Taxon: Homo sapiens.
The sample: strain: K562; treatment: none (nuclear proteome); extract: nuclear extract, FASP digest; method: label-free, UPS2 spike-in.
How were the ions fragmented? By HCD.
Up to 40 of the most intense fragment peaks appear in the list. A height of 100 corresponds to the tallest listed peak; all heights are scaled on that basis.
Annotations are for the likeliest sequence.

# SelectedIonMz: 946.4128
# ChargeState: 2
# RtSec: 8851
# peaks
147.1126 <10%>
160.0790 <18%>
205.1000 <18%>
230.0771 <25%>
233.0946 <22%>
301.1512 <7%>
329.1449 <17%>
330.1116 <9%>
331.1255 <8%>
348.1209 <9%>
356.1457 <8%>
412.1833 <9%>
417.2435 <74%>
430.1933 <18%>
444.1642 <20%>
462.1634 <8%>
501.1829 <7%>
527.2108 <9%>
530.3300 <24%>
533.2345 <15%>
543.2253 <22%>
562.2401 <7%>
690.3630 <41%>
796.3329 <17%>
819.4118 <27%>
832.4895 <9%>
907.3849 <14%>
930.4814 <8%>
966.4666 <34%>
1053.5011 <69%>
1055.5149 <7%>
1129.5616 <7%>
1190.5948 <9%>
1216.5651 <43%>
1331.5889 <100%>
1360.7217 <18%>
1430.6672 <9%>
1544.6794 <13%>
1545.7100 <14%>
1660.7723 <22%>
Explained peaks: y11 = 1331.5889 | y4 = 417.2435 | y9 = 1053.5011 | y10 = 1216.5651 | y6 = 690.3630 | y8 = 966.4666 | internal DGG = 230.0771 | y5 = 530.3300 | b2 = 233.0946 | b6-H2O = 543.2253 | a2 = 205.1000 | internal DGGV = 329.1449 | y1 = 147.1126 | b3-H2O = 330.1116 | b3 = 348.1209 | y12 = 1430.6672 | internal YSFE = 527.2108 | b5 = 462.1634 | internal TDGG = 331.1255
Peptide: MTDGGVDYSFEC[Carbamidomethyl]IGNVK
Chance of being right: 99%
Modified residues: carbamidomethylation on C12
Elemental formula: C80H122N20O29S2
Calculated mass: 1890.8128 Da
Precursor error: -0.9 ppm
From protein: Alcohol dehydrogenase class-3 (ADH5, P11766)
Location: 257-273
Neutral mass: 1890.811 Da